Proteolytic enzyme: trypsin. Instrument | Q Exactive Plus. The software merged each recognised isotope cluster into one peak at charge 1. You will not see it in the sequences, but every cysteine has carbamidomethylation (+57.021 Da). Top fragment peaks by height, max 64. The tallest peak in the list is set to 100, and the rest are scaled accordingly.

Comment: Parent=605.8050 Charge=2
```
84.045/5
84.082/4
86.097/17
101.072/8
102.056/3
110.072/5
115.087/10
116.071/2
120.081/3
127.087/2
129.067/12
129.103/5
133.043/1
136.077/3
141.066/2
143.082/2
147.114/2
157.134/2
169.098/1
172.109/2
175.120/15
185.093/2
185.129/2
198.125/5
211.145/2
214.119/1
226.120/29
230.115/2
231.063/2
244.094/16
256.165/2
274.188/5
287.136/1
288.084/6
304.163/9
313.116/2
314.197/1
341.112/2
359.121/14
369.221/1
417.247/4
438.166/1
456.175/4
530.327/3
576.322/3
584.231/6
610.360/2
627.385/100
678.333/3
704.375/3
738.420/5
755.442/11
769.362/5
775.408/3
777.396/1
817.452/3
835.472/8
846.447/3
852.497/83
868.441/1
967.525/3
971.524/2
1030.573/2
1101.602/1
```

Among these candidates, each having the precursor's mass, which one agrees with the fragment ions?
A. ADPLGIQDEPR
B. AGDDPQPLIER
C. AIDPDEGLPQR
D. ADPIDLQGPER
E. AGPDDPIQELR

B, sequence AGDDPQPLIER.

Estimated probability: 99%
Annotated peaks:
ion	m/z
imm(E-18)	84.045
imm(L/I)	86.097
a2	101.072
imm(E)	102.056
b2	129.067
y1	175.120
internal PQ-28	198.125
internal PL	211.145
internal PQ	226.120
internal DD	231.063
b3	244.094
y2-17	287.136
internal GDD	288.084
y2	304.163
y5^2	314.197
b4-18	341.112
b4	359.121
y6-18^2	369.221
y3	417.247
b5-18	438.166
b5	456.175
y4	530.327
b6	584.231
y5-17	610.360
y5	627.385
y6-17	738.420
y6	755.442
y7-17	835.472
y7	852.497
y8	967.525